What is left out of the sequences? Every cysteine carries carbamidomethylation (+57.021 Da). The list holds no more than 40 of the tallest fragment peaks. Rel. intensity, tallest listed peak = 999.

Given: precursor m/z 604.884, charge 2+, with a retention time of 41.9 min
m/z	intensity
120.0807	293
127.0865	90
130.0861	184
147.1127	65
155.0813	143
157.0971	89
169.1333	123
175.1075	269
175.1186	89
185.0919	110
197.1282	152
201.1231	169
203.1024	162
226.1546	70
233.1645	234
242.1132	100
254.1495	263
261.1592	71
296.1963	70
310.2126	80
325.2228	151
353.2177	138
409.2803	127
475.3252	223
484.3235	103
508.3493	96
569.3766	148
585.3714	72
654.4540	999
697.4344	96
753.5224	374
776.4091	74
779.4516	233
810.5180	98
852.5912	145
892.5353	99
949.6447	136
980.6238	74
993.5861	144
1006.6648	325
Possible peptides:
- TTGPVVPVIVVK: 99%
Monoisotopic mass: 1207.7540 Da; Share of listed intensity explained: 65%; Bonds covered: 6 of 11; Cleavage: one end was not made by the enzyme
Assigned peaks:
127.0865	internal GP-CO
130.0861	y1-NH3+
147.1127	y1+
155.0813	internal GP
169.1333	internal PV-CO
175.1075	a2+
185.0919	b2-H2O+
197.1282	internal PV
203.1024	b2+
242.1132	b3-H2O+
254.1495	internal GPV
296.1963	internal PVV
310.2126	internal PVI
353.2177	internal GPVV
409.2803	internal VPVI
475.3252	y9++
508.3493	internal PVIVV
654.4540	y6+
753.5224	y7+
852.5912	y8+
949.6447	y9+
1006.6648	y10+

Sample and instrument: Cleavage enzyme: trypsin. Instrument used: Orbitrap Exploris 480. Fragmentation used: HCD.